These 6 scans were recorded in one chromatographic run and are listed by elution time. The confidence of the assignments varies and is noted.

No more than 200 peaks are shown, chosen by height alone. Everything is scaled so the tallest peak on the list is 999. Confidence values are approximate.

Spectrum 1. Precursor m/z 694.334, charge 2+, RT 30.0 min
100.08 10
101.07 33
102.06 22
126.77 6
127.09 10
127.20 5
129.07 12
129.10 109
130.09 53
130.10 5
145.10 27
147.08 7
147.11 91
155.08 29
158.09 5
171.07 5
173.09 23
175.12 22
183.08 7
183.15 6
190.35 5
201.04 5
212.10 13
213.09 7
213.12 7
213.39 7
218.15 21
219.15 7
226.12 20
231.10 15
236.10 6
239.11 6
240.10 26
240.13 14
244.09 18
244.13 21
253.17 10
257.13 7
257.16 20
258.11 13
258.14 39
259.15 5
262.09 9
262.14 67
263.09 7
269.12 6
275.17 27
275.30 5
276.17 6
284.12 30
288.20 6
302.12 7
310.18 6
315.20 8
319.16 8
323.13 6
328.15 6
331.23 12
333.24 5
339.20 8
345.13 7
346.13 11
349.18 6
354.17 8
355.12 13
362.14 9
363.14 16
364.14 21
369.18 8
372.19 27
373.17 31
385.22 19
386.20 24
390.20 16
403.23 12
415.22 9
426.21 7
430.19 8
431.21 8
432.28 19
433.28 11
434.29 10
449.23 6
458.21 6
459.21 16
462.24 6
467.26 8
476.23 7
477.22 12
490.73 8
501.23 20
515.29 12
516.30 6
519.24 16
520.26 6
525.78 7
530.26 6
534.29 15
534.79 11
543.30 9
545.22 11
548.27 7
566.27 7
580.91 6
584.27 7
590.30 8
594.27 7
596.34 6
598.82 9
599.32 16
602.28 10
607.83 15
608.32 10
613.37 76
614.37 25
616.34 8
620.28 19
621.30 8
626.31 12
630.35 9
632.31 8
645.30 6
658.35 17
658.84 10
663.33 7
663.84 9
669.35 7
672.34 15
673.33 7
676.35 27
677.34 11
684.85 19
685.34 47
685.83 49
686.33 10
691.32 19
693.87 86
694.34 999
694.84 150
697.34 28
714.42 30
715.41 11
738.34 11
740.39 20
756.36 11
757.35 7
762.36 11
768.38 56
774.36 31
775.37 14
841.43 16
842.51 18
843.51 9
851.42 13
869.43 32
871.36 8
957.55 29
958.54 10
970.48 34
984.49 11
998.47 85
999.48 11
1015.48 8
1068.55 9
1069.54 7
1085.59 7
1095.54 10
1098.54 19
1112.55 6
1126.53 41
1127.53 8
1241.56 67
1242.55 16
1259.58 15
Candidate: IRD[Dehydrated]QMAATEQDK
Probability: 50%
Neutral mass: 1386.653 Da
Interpreted peaks: 147.11 (y1), 262.14 (y2), 390.20 (y3), 519.24 (y4), 620.28 (y5), 691.32 (y6), 762.36 (y7), 626.31 (b5), 697.34 (b6), 349.18 (b6++), 768.38 (b7), 869.43 (b8), 998.47 (b9), 1126.53 (b10), 1241.56 (b11), 129.10 (y1-H2O), 130.09 (y1-NH3), 244.13 (y2-H2O), 372.19 (y3-H2O), 373.17 (y3-NH3), 501.23 (y4-H2O), 602.28 (y5-H2O), 253.17 (b2-NH3), 851.42 (b8-H2O), 426.21 (b8-H2O++), 490.73 (b9-H2O++), 740.39 (a7), 841.43 (a8), 970.48 (a9), 685.83 (p-NH3++), 430.19 (int. ATEQ), 101.07 (immonium Q), 102.06 (immonium E), 130.10 (y1-H2O isotope), 686.33 (p-NH3++ isotope), 999.48 (b9 isotope), 1127.53 (b10 isotope), 1242.55 (b11 isotope)

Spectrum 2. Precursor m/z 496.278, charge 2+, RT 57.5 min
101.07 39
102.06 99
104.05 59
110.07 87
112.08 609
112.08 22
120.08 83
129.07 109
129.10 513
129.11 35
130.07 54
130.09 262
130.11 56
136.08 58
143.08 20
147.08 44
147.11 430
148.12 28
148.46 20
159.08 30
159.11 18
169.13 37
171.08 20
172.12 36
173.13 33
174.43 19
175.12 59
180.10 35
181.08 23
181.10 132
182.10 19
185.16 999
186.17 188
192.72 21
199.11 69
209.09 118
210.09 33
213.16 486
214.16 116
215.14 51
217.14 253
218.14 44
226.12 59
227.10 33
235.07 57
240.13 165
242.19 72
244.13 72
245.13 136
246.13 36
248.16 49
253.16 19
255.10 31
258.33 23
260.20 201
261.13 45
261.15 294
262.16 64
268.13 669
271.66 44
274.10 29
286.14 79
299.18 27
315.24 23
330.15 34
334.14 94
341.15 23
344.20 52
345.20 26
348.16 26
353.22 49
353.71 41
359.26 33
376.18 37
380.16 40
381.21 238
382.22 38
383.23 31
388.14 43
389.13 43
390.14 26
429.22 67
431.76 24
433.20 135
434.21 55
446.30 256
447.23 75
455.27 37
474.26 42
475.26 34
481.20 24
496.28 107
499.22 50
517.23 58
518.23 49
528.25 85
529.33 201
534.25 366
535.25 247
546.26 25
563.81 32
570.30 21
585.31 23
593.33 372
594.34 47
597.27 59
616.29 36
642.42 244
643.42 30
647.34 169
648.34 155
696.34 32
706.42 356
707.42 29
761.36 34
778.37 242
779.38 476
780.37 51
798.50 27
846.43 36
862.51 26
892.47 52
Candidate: EK[Formyl]IM[Oxidation]SVIK
Probability: 90%
Modifications: formylation on K2 and oxidation on M4
Molecular formula: C43H78N10O14S
Bond coverage: 7 of 7
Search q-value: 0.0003
Source protein: Sarcoplasmic/endoplasmic reticulum calcium ATPase 1 (Atp2a1, Q8R429)
Neutral mass: 990.541 Da
Interpreted peaks: 147.11 (y1), 260.20 (y2), 359.26 (y3), 446.30 (y4), 593.33 (y5), 706.42 (y6), 353.71 (y6++), 862.51 (y7), 431.76 (y7++), 286.14 (b2), 546.26 (b4), 129.10 (y1-H2O), 130.09 (y1-NH3), 242.19 (y2-H2O), 215.14 (y4-NH3++), 529.33 (y5-CH4SO), 642.42 (y6-CH4SO), 268.13 (b2-H2O), 381.21 (b3-H2O), 528.25 (b4-H2O), 102.06 (a1), 496.28 (p++), 330.15 (int. IM[Oxidation]S-H2O), 334.14 (int. M[Oxidation]SV), 348.16 (int. IM[Oxidation]S), 447.23 (int. IM[Oxidation]SV), 104.05 (immonium M), 148.12 (y1 isotope), 382.22 (b3-H2O isotope), 594.34 (y5 isotope), 643.42 (y6-CH4SO isotope), 707.42 (y6 isotope)

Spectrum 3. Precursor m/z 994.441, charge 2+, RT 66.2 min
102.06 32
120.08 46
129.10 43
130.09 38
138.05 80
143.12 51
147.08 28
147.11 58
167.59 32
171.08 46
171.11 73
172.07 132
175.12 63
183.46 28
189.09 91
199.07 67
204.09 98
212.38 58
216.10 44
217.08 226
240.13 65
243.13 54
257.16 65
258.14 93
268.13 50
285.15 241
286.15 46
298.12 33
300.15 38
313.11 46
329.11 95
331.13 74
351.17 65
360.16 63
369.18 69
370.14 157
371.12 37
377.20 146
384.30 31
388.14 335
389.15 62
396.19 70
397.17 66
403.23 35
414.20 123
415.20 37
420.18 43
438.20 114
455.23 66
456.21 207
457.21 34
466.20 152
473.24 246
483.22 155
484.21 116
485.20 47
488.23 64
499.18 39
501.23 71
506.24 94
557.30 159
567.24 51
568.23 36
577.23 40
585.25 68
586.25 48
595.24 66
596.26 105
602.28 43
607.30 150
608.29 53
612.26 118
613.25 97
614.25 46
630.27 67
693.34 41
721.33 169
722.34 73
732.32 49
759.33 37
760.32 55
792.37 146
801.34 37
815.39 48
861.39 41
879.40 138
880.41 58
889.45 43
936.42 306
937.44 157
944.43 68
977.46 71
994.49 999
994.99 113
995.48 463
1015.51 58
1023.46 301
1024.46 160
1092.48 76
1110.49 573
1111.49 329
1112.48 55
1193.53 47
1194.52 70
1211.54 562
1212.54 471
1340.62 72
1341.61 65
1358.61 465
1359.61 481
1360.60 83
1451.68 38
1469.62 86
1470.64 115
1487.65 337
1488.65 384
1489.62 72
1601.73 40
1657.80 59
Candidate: SENGLEFTSSGSANTETT[Formyl]K
Probability: 65%
Other contenders: SENGLEFTSSGSANTET[Formyl]TK (prob. 20%)
The site of the modification is ambiguous.
Source protein: Non-selective voltage-gated ion channel VDAC1 (Vdac1, Q60932)
Neutral mass: 1986.867 Da
Interpreted peaks (first sequence): 147.11 (y1), 377.20 (y3), 506.24 (y4), 607.30 (y5), 721.33 (y6), 792.37 (y7), 879.40 (y8), 936.42 (y9), 1023.46 (y10), 1110.49 (y11), 1211.54 (y12), 1358.61 (y13), 1487.65 (y14), 217.08 (b2), 331.13 (b3), 388.14 (b4), 501.23 (b5), 630.27 (b6), 129.10 (y1-H2O), 130.09 (y1-NH3), 258.14 (y2-H2O), 488.23 (y4-H2O), 861.39 (y8-H2O), 1092.48 (y11-H2O), 1193.53 (y12-H2O), 1194.52 (y12-NH3), 1469.62 (y14-H2O), 1470.64 (y14-NH3), 199.07 (b2-H2O), 313.11 (b3-H2O), 370.14 (b4-H2O), 371.12 (b4-NH3), 483.22 (b5-H2O), 484.21 (b5-NH3), 612.26 (b6-H2O), 613.25 (b6-NH3), 759.33 (b7-H2O), 760.32 (b7-NH3), 189.09 (a2), 473.24 (a5), 602.28 (a6), 143.12 (int. GL-CO), 171.11 (int. GL), 172.07 (int. NG), 216.10 (int. NT), 243.13 (int. LE), 285.15 (int. NGL), 300.15 (int. GLE), 414.20 (int. ENGL), 102.06 (immonium E), 120.08 (immonium F), 389.15 (b4 isotope), 415.20 (int. ENGL isotope), 485.20 (b5-NH3 isotope), 614.25 (b6-NH3 isotope), 722.34 (y6 isotope), 880.41 (y8 isotope), 937.44 (y9 isotope), 1024.46 (y10 isotope), 1111.49 (y11 isotope), 1112.48 (y11 2nd isotope), 1212.54 (y12 isotope), 1359.61 (y13 isotope), 1488.65 (y14 isotope)

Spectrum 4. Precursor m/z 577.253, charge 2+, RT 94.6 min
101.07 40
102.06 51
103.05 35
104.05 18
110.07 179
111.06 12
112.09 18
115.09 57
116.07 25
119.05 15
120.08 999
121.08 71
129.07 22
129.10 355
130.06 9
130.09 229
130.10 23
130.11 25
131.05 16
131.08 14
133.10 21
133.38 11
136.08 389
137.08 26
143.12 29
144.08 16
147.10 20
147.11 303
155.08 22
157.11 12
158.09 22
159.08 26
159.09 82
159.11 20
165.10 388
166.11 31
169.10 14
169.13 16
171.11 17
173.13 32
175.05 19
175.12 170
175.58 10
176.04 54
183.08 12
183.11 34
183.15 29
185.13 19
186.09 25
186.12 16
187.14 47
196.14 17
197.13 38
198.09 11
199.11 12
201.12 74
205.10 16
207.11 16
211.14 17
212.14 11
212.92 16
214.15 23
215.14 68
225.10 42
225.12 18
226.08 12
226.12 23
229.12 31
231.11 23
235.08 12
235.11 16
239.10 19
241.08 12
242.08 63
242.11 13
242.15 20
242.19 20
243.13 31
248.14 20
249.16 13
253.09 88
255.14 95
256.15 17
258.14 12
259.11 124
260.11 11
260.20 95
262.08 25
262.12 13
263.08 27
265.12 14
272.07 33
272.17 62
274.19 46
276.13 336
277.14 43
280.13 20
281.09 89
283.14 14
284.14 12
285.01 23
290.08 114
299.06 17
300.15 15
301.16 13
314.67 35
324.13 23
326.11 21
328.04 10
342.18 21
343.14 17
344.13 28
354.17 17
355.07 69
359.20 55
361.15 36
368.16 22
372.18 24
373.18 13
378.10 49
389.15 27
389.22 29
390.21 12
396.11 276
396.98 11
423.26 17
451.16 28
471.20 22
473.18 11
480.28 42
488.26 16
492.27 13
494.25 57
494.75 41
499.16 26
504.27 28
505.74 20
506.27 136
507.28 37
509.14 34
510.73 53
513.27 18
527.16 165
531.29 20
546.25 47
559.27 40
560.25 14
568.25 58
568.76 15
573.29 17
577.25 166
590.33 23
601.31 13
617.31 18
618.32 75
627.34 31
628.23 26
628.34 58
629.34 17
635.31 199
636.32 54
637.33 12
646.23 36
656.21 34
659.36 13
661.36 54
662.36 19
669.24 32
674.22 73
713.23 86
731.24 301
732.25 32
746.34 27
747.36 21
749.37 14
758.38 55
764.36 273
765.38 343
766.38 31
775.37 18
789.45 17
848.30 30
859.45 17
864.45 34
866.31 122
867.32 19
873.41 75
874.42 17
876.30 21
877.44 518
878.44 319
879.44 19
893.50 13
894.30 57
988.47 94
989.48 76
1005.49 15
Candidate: [Formyl]-DHDMFGYIK
Probability: 90%
Modifications: formylation on the N-terminus
Molecular formula: C52H72N12O16S
Bond coverage: 8 of 8
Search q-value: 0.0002
Source protein: NADH dehydrogenase [ubiquinone] 1 subunit C2 (Ndufc2, Q9CQ54)
Neutral mass: 1152.491 Da
Interpreted peaks: 147.11 (y1), 260.20 (y2), 423.26 (y3), 480.28 (y4), 627.34 (y5), 758.38 (y6), 873.41 (y7), 505.74 (y8++), 281.09 (b2), 396.11 (b3), 527.16 (b4), 674.22 (b5), 731.24 (b6), 894.30 (b7), 129.10 (y1-H2O), 130.09 (y1-NH3), 242.19 (y2-H2O), 263.08 (b2-H2O), 378.10 (b3-H2O), 509.14 (b4-H2O), 656.21 (b5-H2O), 713.23 (b6-H2O), 876.30 (b7-H2O), 253.09 (a2), 499.16 (a4), 646.23 (a5), 866.31 (a7), 568.25 (p-H2O++), 577.25 (p++), 368.16 (int. FGY), 451.16 (int. DMFG), 104.05 (immonium M), 110.07 (immonium H), 120.08 (immonium F), 136.08 (immonium Y), 121.08 (immonium F isotope), 137.08 (immonium Y isotope), 732.25 (b6 isotope), 867.32 (a7 isotope), 874.42 (y7 isotope)

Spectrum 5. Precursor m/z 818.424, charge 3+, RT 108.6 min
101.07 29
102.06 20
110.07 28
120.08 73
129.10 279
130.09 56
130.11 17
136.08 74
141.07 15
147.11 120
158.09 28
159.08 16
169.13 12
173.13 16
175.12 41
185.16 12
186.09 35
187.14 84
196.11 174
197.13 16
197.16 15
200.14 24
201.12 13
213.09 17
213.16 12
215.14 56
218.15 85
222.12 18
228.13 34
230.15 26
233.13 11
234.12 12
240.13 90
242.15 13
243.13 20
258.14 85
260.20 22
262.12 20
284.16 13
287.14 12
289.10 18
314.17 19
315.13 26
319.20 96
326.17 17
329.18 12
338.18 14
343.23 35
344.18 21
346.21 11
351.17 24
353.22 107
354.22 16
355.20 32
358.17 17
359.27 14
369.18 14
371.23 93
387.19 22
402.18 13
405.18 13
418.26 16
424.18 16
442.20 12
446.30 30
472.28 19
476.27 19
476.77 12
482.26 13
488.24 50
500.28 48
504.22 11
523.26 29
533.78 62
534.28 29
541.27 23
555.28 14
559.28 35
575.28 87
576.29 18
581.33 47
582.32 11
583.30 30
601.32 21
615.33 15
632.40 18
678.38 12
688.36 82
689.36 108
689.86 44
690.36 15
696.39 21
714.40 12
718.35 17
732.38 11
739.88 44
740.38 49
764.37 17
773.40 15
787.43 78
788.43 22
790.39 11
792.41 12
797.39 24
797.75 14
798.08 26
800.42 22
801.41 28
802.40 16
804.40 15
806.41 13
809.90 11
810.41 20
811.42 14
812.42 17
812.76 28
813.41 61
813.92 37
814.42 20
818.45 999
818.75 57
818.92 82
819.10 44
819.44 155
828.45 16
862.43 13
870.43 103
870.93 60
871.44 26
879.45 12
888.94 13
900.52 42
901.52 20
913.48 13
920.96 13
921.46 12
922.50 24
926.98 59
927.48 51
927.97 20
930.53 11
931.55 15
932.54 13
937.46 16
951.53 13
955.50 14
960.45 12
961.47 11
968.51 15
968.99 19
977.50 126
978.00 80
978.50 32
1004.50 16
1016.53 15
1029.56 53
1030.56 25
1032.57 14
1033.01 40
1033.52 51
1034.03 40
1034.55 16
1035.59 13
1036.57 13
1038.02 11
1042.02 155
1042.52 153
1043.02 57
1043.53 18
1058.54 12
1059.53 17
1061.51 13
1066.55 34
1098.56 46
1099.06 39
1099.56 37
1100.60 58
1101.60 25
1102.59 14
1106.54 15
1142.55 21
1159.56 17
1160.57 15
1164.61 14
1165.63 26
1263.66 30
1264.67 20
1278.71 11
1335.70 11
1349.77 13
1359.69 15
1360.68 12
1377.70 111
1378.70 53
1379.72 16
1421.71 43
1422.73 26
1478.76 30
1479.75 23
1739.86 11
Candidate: [Formyl]-TKIETLNFTPVDDRVDYVTAK
Probability: 60%
Other contenders: TK[Formyl]IETLNFTPVDDRVDYVTAK (prob. 25%)
The site of the modification is ambiguous.
Source protein: Nebulin (Neb, A0A571BF58)
Neutral mass: 2452.250 Da
Interpreted peaks (first sequence): 147.11 (y1), 218.15 (y2), 319.20 (y3), 418.26 (y4), 581.33 (y5), 951.53 (y8), 476.27 (y8++), 1066.55 (y9), 533.78 (y9++), 1377.70 (y12), 689.36 (y12++), 1478.76 (y13), 739.88 (y13++), 813.41 (y14++), 1739.86 (y15), 870.43 (y15++), 926.98 (y16++), 977.50 (y17++), 1042.02 (y18++), 1098.56 (y19++), 258.14 (b2), 371.23 (b3), 500.28 (b4), 601.32 (b5), 714.40 (b6), 828.45 (b7), 879.45 (b15++), 129.10 (y1-H2O), 130.09 (y1-NH3), 200.14 (y2-H2O), 201.12 (y2-NH3), 1359.69 (y12-H2O), 1360.68 (y12-NH3), 804.40 (y14-H2O++), 968.99 (y17-NH3++), 1033.01 (y18-H2O++), 240.13 (b2-H2O), 353.22 (b3-H2O), 482.26 (b4-H2O), 583.30 (b5-H2O), 696.39 (b6-H2O), 1059.53 (b9-NH3), 102.06 (a1), 230.15 (a2), 343.23 (a3), 472.28 (a4), 812.42 (p-H2O+++), 169.13 (int. PV-CO), 187.14 (int. TL-CO), 197.13 (int. PV), 215.14 (int. TL), 228.13 (int. LN), 234.12 (int. NF-CO), 243.13 (int. IE), 262.12 (int. NF), 326.17 (int. IET-H2O), 329.18 (int. TLN), 344.18 (int. IET), 120.08 (immonium F), 136.08 (immonium Y), 130.11 (y1-H2O isotope), 354.22 (b3-H2O isotope), 476.77 (y8++ isotope), 534.28 (y9++ isotope), 689.86 (y12++ isotope), 690.36 (y12++ 2nd isotope), 740.38 (y13++ isotope), 812.76 (p-H2O+++ isotope), 813.92 (y14++ isotope), 814.42 (y14++ 2nd isotope), 870.93 (y15++ isotope), 927.48 (y16++ isotope), 927.97 (y16++ 2nd isotope), 978.00 (y17++ isotope), 978.50 (y17++ 2nd isotope), 1033.52 (y18-H2O++ isotope), 1034.03 (y18-H2O++ 2nd isotope), 1042.52 (y18++ isotope), 1043.02 (y18++ 2nd isotope), 1099.06 (y19++ isotope), 1099.56 (y19++ 2nd isotope), 1378.70 (y12 isotope), 1379.72 (y12 2nd isotope)

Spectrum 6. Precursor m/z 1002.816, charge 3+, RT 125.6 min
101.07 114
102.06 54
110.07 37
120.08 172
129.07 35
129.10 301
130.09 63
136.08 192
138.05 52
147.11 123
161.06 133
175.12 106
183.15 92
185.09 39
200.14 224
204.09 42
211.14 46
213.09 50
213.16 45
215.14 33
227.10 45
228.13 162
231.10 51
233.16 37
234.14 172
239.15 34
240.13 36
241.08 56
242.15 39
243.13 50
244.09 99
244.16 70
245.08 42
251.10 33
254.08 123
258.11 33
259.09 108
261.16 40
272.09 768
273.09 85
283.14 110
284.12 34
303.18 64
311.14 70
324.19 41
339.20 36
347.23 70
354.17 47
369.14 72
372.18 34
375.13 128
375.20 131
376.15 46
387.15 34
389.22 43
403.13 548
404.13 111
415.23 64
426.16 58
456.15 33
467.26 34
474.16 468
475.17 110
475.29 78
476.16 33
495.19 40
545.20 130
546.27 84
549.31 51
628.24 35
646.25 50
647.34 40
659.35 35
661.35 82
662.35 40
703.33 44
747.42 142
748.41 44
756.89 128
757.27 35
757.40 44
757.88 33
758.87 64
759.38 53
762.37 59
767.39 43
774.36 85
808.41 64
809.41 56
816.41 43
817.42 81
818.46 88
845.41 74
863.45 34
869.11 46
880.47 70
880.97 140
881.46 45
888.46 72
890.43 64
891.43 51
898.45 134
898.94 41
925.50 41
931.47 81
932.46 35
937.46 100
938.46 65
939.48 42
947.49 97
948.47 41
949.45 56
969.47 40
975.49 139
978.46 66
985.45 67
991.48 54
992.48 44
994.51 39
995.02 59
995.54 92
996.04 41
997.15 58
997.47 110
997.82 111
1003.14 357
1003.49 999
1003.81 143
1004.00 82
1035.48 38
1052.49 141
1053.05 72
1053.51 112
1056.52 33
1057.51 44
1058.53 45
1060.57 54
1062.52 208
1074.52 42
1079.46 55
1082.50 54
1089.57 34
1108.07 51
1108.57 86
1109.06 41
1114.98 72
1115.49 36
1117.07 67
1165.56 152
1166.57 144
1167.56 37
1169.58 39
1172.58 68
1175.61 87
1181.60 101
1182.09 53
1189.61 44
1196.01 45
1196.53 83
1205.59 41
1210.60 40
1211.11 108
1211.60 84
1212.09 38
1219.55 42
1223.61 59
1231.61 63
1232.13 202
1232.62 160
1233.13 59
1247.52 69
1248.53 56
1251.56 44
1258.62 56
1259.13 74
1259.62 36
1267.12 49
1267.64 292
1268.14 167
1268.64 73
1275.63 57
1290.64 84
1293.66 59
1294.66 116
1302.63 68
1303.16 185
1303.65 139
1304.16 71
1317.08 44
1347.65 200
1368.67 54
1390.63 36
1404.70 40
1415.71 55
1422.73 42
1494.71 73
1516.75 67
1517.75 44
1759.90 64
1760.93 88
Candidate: [Formyl]-DQMAATEQDKTPLQQKLDEFGEQLSK
Probability: 90%
Modifications: formylation on the N-terminus
Molecular formula: C127H204N34O48S
Bond coverage: 16 of 25
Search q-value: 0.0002
Source protein: Sarcoplasmic/endoplasmic reticulum calcium ATPase 1 (Atp2a1, Q8R429)
Neutral mass: 3005.426 Da
Interpreted peaks: 147.11 (y1), 234.14 (y2), 347.23 (y3), 475.29 (y4), 661.35 (y6), 808.41 (y7), 937.46 (y8), 1052.49 (y9), 1165.56 (y10), 1293.66 (y11), 647.34 (y11++), 1759.90 (y15), 880.47 (y15++), 272.09 (b2), 403.13 (b3), 474.16 (b4), 545.20 (b5), 646.25 (b6), 1247.52 (b11), 129.10 (y1-H2O), 130.09 (y1-NH3), 1404.70 (y12-NH3), 1108.07 (y19-NH3++), 1172.58 (y20-NH3++), 1258.62 (y22-NH3++), 254.08 (b2-H2O), 456.15 (b4-H2O), 628.24 (b6-H2O), 244.09 (a2), 375.13 (a3), 997.15 (p-NH3+++), 339.20 (int. PLQ), 467.26 (int. PLQQ), 101.07 (immonium Q), 102.06 (immonium E), 120.08 (immonium F), 273.09 (b2 isotope), 404.13 (b3 isotope), 475.17 (b4 isotope), 662.35 (y6 isotope), 880.97 (y15++ isotope), 938.46 (y8 isotope), 1108.57 (y19-NH3++ isotope), 1109.06 (y19-NH3++ 2nd isotope), 1166.57 (y10 isotope), 1259.13 (y22-NH3++ isotope), 1259.62 (y22-NH3++ 2nd isotope)

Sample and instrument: The sample originates from Mus musculus. Recorded for this sample: genotype: wild type; material: skeletal muscle; extract: integral membrane fraction (carbonate-extracted); time: adult. Proteins were digested with trypsin.